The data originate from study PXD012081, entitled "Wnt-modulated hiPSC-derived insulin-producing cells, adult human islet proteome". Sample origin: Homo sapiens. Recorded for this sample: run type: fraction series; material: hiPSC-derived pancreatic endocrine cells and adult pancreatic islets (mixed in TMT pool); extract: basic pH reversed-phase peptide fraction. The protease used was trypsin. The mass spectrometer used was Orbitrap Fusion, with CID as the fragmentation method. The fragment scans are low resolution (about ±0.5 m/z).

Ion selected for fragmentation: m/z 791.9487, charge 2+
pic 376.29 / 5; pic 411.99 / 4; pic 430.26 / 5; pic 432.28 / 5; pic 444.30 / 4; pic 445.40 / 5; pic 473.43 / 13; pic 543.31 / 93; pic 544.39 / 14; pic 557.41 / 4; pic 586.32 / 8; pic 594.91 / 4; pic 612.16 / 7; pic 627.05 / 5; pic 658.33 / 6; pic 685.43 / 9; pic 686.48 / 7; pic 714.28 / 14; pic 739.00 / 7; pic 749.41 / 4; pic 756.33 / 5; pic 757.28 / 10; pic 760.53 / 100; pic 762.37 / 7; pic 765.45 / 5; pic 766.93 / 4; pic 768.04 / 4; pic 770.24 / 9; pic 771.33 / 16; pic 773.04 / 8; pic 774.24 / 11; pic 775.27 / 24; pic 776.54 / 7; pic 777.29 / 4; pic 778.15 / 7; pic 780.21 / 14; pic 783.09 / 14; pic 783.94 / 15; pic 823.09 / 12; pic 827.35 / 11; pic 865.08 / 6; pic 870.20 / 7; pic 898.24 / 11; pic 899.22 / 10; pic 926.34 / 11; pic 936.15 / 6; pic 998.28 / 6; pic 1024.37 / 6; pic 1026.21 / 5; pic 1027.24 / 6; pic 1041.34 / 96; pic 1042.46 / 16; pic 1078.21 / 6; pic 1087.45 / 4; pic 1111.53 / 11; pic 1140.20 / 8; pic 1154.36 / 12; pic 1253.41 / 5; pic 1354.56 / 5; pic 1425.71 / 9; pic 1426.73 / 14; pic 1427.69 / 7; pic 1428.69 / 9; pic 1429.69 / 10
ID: [+229.1629]-TILQHLSEAWR
Conf.: near certain
Elemental formula: C69[13C]4H116N19[15N]O19
Matched intensity: 20%
Organism: Homo sapiens
Neutral mass: 1581.883 Da
Order taken from the database: H5-E8, A9-R11
Ions assigned: 432.28 [y3], 444.30 [b2], 543.31 [y4-H2O], 544.39 [y4-H2O iso1], 557.41 [b3], 627.05 [y10^2], 685.43 [b4], 783.09 [precursor-H2O^2], 898.24 [y7]